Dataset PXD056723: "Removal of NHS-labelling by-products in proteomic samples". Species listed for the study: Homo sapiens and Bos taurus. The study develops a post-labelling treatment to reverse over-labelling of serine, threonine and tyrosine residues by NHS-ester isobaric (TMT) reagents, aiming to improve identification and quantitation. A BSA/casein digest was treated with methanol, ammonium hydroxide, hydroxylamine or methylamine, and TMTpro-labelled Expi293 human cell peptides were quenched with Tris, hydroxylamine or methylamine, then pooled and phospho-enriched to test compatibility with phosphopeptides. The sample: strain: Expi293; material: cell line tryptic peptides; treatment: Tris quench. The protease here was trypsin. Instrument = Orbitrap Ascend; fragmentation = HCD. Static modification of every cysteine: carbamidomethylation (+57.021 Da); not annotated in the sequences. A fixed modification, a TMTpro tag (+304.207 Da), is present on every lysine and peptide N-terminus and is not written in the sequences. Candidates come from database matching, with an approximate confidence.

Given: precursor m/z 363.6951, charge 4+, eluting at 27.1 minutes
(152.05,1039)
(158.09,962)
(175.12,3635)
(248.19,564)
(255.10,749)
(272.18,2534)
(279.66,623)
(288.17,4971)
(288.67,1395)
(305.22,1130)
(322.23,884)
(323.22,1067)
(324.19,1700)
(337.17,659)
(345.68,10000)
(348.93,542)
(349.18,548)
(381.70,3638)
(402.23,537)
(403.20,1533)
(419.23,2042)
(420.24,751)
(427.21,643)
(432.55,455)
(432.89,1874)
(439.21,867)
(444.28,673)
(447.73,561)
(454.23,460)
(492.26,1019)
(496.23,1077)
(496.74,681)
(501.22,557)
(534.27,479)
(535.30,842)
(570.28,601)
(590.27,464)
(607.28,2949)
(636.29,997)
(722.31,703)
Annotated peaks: 175.12 y(1) | 288.17 y(4)²⁺ | 345.68 y(5)²⁺ | 403.20 y(6)²⁺ | 496.23 y(8)²⁺ | 324.19 b(3)²⁺ | 381.70 b(4)²⁺ | 439.21 b(5)²⁺ | 158.09 y(1)-NH3 | 279.66 y(4)-NH3²⁺ | 337.17 y(5)-NH3²⁺
Likeliest peptide: RADDDRFPR, 99%
Mods: only the fixed ones
Chemical formula: C55[13C]7H99N19[15N]2O19
Theoretical neutral mass: 1450.7602 Da
Precursor error: -6.1 ppm
Intensity explained: 52%
Backbone bonds with an ion: 5 of 8
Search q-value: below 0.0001
Protein match: Eukaryotic translation initiation factor 3 subunit A (EIF3A, Q14152)
Location: 1151-1159
Observed mass: 1450.751 Da
Residues the ladder does not order: A2-D3, R6-P8